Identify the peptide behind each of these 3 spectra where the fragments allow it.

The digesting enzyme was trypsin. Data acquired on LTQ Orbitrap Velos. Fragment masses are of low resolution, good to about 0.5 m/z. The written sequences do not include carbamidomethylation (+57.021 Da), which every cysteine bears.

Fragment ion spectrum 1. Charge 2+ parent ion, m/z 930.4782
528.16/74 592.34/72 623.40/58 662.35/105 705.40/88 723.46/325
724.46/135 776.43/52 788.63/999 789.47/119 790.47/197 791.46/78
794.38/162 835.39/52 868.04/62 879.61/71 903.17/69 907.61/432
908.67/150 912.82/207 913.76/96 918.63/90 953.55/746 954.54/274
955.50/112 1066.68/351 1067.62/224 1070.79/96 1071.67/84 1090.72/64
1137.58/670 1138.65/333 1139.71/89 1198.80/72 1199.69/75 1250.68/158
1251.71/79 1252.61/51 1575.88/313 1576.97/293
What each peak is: none made
Plausible peptides: none found

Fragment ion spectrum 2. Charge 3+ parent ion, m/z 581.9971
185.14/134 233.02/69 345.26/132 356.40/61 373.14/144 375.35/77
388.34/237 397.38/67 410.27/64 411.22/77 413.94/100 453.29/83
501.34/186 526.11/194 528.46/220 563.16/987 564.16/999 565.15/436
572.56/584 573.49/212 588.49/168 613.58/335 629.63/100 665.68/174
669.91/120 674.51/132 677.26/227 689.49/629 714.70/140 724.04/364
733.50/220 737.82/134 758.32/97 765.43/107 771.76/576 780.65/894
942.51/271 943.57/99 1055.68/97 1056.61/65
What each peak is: 388.34 is y4 | 501.34 is y5 | 588.49 is y6 | 689.49 is y7 | 345.26 is y7 2+ | 674.51 is y13 2+ | 724.04 is y14 2+ | 780.65 is y15 2+ | 185.14 is b2 | 397.38 is b4 | 942.51 is b9 | 1055.68 is b10 | 528.46 is b10 2+ | 714.70 is b14 2+ | 669.91 is b13-H2O 2+ | 613.58 is b12-H2O 2+ or b6 | 943.57 is b9 13C | 1056.61 is b10 13C
Plausible peptides:
#1 AILVESAE(me)DLTSLAVAK, 0.55
#2 AILVESAED(me)LTSLAVAK, 0.25
#3 AILVE(me)SAEDLTSLAVAK, 0.10
Localization is not certain.

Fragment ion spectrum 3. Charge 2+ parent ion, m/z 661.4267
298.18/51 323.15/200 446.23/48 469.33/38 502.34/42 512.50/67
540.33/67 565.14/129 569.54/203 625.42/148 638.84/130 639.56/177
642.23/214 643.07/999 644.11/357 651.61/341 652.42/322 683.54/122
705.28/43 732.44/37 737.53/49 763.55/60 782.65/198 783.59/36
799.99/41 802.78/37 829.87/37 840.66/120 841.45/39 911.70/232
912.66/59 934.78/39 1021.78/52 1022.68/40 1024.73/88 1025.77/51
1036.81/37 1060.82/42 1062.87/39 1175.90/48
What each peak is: 569.54 is y5 | 683.54 is y6 | 782.65 is y7 | 911.70 is y8 | 1024.73 is y9 | 540.33 is b5 | 639.56 is b6 | 1062.87 is b10 | 1175.90 is b11 | 512.50 is a5 | 783.59 is y7 13C | 912.66 is y8 13C | 1025.77 is y9 13C
Plausible peptides:
#1 LALLEVNPLVIK, 0.99
Peptide ends: one end was not made by the enzyme